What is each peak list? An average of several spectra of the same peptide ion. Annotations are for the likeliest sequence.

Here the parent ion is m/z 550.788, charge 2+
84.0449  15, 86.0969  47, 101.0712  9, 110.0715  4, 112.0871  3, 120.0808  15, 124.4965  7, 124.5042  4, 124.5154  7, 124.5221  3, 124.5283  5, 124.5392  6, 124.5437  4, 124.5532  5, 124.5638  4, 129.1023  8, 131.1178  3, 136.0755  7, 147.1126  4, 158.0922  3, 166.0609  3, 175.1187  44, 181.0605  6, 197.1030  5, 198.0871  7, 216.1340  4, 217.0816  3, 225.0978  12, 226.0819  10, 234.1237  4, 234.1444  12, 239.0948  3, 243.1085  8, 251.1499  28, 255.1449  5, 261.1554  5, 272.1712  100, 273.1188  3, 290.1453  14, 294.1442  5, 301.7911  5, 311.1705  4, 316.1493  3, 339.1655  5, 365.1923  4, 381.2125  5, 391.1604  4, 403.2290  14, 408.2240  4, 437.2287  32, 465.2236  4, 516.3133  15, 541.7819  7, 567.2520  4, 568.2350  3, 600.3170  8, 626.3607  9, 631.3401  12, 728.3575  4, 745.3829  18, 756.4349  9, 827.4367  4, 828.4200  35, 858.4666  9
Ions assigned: 84.04 -> Imm-Q-17 | 86.10 -> Imm-L/I | 101.07 -> a1 | 112.09 -> Imm-R-17 | 158.09 -> y1-17 | 175.12 -> y1 | 225.10 -> b2-18 | 226.08 -> b2-17 | 243.11 -> b2 | 273.12 -> y2-17 | 290.15 -> y2 | 339.17 -> b3-17 | 403.23 -> y3 | 516.31 -> y4 | 541.78 -> precursor-18(2+) | 567.25 -> b5-18 | 568.24 -> b5-17 | 631.34 -> y5 | 728.36 -> y6-17 | 745.38 -> y6 | 858.47 -> y7
Best hit: QNLNDLIDR - confident
Modified residues: none
Molecular formula: C45H77N15O17
Calculated mass: 1099.5622 Da
Matched intensity: 39%
Bond coverage: 7 of 8
Stretches of unproven order: Q1-N2

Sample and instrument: Species: Escherichia coli. Dissociation method: HCD.